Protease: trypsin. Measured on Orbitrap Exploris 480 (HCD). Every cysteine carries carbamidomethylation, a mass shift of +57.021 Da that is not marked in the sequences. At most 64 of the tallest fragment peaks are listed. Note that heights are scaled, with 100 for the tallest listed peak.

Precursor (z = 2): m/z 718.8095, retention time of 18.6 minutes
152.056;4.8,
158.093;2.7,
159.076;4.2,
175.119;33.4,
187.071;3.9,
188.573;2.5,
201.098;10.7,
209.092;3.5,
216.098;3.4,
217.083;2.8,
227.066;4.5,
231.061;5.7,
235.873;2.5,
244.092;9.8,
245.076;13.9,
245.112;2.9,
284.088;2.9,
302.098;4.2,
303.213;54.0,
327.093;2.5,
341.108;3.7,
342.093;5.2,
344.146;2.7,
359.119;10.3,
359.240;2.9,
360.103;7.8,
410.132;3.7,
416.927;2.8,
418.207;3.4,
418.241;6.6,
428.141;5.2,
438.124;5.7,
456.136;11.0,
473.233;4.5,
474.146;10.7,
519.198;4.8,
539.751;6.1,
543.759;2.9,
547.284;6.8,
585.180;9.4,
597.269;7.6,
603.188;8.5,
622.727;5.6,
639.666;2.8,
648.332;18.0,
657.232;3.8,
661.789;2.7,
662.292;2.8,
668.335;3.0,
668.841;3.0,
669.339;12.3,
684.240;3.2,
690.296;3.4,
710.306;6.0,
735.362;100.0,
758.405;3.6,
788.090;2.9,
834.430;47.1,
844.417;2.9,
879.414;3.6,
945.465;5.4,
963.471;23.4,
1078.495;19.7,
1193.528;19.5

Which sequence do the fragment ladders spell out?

The precursor ion (m/z 718.8095, charge 2+) has a neutral mass of 1435.604 Da.

Starting from water plus a proton (19.018), the y series reads from the C-terminus:
y1 175.119: +156.101 = R
y2 303.213: +128.094 = K
y3 418.241: +115.028 = D
y4 547.284: +129.043 = E
y5 648.332: +101.048 = T
y6 735.362: +87.030 = S
y7 834.430: +99.068 = V
y8 963.471: +129.041 = E
y9 1078.495: +115.024 = D
y10 1193.528: +115.033 = D
Final y -> MH+: 243.08 = tentatively D + Q, or E + N, or G + W, order unknown

The b-ion series, read from the N-terminus, with a start of 1.007 (one proton):
b ion 244.092: +243.085 = tentatively D + Q, or E + N, or G + W, order unknown
b ion 359.119: +115.027 = D
b ion 474.146: +115.027 = D
b ion 603.188: +129.042 = E

From these steps alone: [243.085 Da]DDEVSTEDKR.

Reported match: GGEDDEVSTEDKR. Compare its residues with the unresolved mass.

243.085: GGE, 243.086 by calculation
Whole peptide: calculated 1435.606 Da, measured 1435.604.

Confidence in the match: high, 99%
Fragment matches: 158.093 y1-17 | 159.076 GE-28 internal | 175.119 y1 | 187.071 GE internal | 216.098 a3 | 217.083 ED-28 internal | 227.066 ED-18 internal | 231.061 DD internal | 244.092 b3 | 245.076 ED internal | 284.088 GED-18 internal | 302.098 GED internal | 303.213 y2 | 341.108 b4-18 | 342.093 EDD-18 internal | 344.146 DEV internal | 359.119 b4 | 360.103 EDD internal | 418.241 y3 | 456.136 b5-18 | 473.233 y8-18^2+ | 474.146 b5 | 539.751 y9^2+ | 547.284 y4 | 585.180 b6-18 | 597.269 y10^2+ | 603.188 b6 | 648.332 y5 | 661.789 y11^2+ | 662.292 y11^2+ M+1 | 684.240 b7-18 | 690.296 y12^2+ | 735.362 y6 | 834.430 y7 | 945.465 y8-18 | 963.471 y8 | 1078.495 y9 | 1193.528 y10